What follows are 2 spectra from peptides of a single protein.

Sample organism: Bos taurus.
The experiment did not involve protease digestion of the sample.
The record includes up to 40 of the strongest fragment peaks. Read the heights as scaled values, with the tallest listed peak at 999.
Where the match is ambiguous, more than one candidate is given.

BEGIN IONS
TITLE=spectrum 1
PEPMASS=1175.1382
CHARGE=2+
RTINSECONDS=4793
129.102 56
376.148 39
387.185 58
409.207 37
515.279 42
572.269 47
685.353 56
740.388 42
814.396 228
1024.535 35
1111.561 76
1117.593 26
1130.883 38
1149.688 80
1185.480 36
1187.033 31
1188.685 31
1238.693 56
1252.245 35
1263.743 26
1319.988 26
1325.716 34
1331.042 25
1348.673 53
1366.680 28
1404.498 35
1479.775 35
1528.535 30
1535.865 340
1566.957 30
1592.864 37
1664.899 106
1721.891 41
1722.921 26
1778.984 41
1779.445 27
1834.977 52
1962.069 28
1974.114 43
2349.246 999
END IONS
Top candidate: YPDPVLEPLSPTGLLELKPSSP - 90% or PYDPVLEPLSPTGLLELKPSSP - 10%
These differ by one swap of neighbours.
Peak assignments (top candidate):
  376.148 b3
  387.185 y4
  409.207 int(PDPV)
  515.279 y5
  572.269 b5
  685.353 b6
  814.396 b7
  1024.535 b9
  1111.561 b10
  1117.593 b21(2+)
  1238.693 y12
  1325.716 y13
  1348.673 b13-H2O
  1366.680 b13
  1479.775 b14
  1535.865 y15
  1592.864 b15
  1664.899 y16
  1721.891 b16
  1834.977 b17
  1974.114 y19
  2349.246 precursor

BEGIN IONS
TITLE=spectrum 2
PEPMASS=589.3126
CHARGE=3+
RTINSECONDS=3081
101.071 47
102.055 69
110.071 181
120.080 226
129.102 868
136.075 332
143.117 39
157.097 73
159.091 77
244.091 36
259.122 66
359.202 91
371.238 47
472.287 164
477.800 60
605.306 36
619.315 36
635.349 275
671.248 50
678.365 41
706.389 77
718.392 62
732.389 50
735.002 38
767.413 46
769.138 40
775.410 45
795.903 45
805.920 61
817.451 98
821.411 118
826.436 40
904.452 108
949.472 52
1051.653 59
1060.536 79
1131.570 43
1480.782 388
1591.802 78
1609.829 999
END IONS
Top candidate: GVEYRLVQDAYLSRP - 99%
Peak assignments:
  101.071 Q immonium
  102.055 E immonium
  129.102 a2
  136.075 Y immonium
  157.097 b2
  244.091 int(QD)
  359.202 y3
  472.287 y4
  605.306 b5
  635.349 y5
  706.389 y6
  718.392 b6
  732.389 y12-NH3(2+)
  817.451 b7
  821.411 y7
  949.472 y8
  1060.536 b9
  1131.570 b10
  1480.782 y12
  1591.802 y13-H2O
  1609.829 y13

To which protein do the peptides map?
Plexin-A1 (PLXNA1, E1BFR4).